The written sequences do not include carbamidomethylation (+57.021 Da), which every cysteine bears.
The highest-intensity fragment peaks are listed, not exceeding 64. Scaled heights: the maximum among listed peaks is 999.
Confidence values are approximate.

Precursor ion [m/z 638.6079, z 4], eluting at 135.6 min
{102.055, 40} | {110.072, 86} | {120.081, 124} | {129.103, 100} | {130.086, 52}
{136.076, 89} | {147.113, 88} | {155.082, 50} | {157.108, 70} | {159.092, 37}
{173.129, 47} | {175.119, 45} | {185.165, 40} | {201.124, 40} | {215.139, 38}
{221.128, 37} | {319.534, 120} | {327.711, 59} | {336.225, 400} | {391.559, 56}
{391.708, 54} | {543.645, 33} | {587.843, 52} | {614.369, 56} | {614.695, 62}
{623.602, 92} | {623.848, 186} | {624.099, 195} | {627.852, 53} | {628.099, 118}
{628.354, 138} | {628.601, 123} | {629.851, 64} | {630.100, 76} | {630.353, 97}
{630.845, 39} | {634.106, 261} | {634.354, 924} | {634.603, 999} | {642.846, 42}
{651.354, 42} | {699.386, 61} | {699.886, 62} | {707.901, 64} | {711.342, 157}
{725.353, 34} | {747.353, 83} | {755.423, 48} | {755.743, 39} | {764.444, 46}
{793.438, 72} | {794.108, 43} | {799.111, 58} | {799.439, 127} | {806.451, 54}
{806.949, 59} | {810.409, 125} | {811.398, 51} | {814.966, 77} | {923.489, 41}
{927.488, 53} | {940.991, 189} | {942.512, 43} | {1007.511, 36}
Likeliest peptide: GPVREGDVLTLLESEREARRLR
Assignment confidence: very high, 99%
Mods: none | Monoisotopic mass: 2550.3990 Da | Precursor error: +1.4 ppm | Share of listed intensity explained: 61% | Cleavages seen: 11 of 21 | Source protein: Small ribosomal subunit protein eS28 (RPS28, P62857) | Order taken from the database: G1-P2, V3-D7, S14-E15, R16-E17, A18-L21
Labelled peaks: 102.055 [immonium E] | 155.082 [b2] | 157.108 [y1-H2O] | 175.119 [y1] | 215.139 [int LT] | 319.534 [y7 3+] | 327.711 [y5-NH3 2+] | 336.225 [y5 2+] | 391.559 [y9 3+] | 543.645 [y13 3+] | 614.369 [y15 3+] | 634.106 [precursor-H2O 4+] | 634.354 [precursor-NH3 4+] | 634.603 [precursor-NH3 4+ iso1] | 642.846 [y10-NH3 2+] | 651.354 [y10 2+] | 699.386 [y11-NH3 2+] | 699.886 [y11-NH3 2+ iso1] | 707.901 [y11 2+] | 711.342 [b7] | 764.444 [y12 2+] | 806.451 [y13-NH3 2+] | 806.949 [y13-NH3 2+ iso1] | 810.409 [b8] | 814.966 [y13 2+] | 923.489 [b9] | 940.991 [b17 2+] | 1007.511 [b10-NH3]

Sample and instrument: Source species: Homo sapiens. Proteins were digested with trypsin. Method used for fragmentation: HCD.